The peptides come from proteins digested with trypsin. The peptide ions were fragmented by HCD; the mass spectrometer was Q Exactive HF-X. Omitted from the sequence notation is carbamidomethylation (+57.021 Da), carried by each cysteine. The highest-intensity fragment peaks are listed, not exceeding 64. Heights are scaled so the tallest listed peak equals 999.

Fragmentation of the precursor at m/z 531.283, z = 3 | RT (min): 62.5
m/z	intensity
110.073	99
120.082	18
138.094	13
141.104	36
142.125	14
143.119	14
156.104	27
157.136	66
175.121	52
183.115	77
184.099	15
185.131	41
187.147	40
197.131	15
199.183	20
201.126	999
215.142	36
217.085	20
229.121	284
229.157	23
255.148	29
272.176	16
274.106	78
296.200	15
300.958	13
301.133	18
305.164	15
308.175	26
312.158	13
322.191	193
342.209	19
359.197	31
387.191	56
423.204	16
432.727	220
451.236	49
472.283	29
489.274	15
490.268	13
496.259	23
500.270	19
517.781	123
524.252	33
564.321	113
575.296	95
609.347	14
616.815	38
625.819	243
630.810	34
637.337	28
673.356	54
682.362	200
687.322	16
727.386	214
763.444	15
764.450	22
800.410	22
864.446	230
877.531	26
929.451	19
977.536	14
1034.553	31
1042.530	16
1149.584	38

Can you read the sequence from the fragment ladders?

The precursor ion at m/z 531.283 carries charge 3+, so its neutral mass is 1590.827 Da.

y series, C-terminal residue first, counted from water plus a proton (19.018):
y1 175.121: +156.103 = R
y2 322.191: +147.070 = F
y3 451.236: +129.045 = E
y4 564.321: +113.085 = L/I
y5 727.386: +163.065 = Y
y6 864.446: +137.060 = H
y7 977.536: +113.090 = L/I
y8 1034.553: +57.017 = G
y9 1149.584: +115.031 = D
Mass difference, last y ion to MH+: 442.25 = a gap of unknown composition

b ions, from the N-terminus, starting at a proton (1.007):
b2 229.121: +228.114 = a mass that would fit D + L/I, or E + V
b3 342.209: +113.088 = L/I

The complement of y 1149.584 lies 101.05 from b 342.209: T

So far the sequence reads <gap 228.114>LTDGLHYLEFR, with masses in place of the unread parts. Leu and Ile weigh the same, so both are written L.

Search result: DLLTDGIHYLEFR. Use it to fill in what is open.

228.114 Da is DL, whose residues add up to 228.111.
Peptide mass: 1590.804 Da (calculated).

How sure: 99%
Fragment annotation: 110.073 is imm(H), 120.082 is imm(F), 175.121 is y1, 187.147 is internal LT-CO, 197.131 is internal LT-H2O, 201.126 is a2, 215.142 is internal LT, 217.085 is internal TD, 229.121 is b2, 274.106 is internal TDG, 301.133 is internal HY, 305.164 is y2-NH3, 308.175 is internal GIH, 322.191 is y2, 342.209 is b3, 387.191 is internal LTDG, 423.204 is internal DGIH, 432.727 is y6++, 451.236 is y3, 489.274 is y7++, 517.781 is y8++, 564.321 is y4, 575.296 is y9++, 616.815 is y10-H2O++, 625.819 is y10++, 673.356 is y11-H2O++, 682.362 is y11++, 727.386 is y5, 864.446 is y6, 977.536 is y7, 1034.553 is y8, 1149.584 is y9